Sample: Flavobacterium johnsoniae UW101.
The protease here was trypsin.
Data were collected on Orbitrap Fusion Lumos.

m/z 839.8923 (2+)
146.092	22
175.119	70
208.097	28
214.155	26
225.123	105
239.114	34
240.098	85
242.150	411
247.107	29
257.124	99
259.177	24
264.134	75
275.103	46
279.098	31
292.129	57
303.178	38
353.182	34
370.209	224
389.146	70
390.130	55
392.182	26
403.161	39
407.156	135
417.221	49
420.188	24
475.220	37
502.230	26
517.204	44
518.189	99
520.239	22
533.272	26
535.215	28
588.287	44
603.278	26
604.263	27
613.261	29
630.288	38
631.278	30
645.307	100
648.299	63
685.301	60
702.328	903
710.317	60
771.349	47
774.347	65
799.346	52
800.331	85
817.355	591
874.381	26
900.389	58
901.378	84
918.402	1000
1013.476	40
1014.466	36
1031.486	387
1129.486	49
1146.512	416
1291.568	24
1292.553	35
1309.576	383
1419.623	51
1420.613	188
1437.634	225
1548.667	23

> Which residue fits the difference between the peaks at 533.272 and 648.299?
Measured gap 115.027 versus residue mass 115.027: a match to aspartate (D).

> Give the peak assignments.
175.12 (y1), 214.16 (a2), 225.12 (b2-NH3), 242.15 (b2), 257.12 (internal QQ), 264.13 (internal QY-CO), 279.10 (internal YD), 292.13 (internal QY), 303.18 (y2), 353.18 (b3-NH3), 370.21 (b3), 392.18 (internal YDI), 407.16 (internal QYD), 417.22 (y3), 420.19 (internal QQY), 520.24 (internal QYDI), 533.27 (b4), 535.22 (internal QQYD), 588.29 (y5), 630.29 (b5-H2O), 631.28 (b5-NH3), 645.31 (y6), 648.30 (b5), 685.30 (y7-NH3), 702.33 (y7), 710.32 (y13-H2O 2+), 774.35 (y14-H2O 2+), 800.33 (y8-NH3), 817.36 (y8), 900.39 (y9-H2O), 901.38 (y9-NH3), 918.40 (y9), 1013.48 (y10-H2O), 1014.47 (y10-NH3), 1031.49 (y10), 1129.49 (y11-NH3), 1146.51 (y11), 1291.57 (y12-H2O), 1292.55 (y12-NH3), 1309.58 (y12), 1419.62 (y13-H2O), 1420.61 (y13-NH3), 1437.63 (y13), 1548.67 (y14-NH3)

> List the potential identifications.
IQQYDITN(+0.98)GGGNNQR
Est. probability: 99%

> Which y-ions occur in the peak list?
y1, y2, y3, y5, y6, y7, y8, y9, y10, y11, y12 and y13.

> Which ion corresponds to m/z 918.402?
The peak at m/z 918.402 is y9: the last 9 residues (TNGGGNNQR), charge 1+.

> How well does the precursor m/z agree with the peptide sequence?
Referenced to the computed m/z of 839.8926, the error is -0.4 ppm.

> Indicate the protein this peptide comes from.
Candidate beta-glycosidase glycoside hydrolase family 5 (Fjoh_1905, A5FIN0), residues 504 to 518.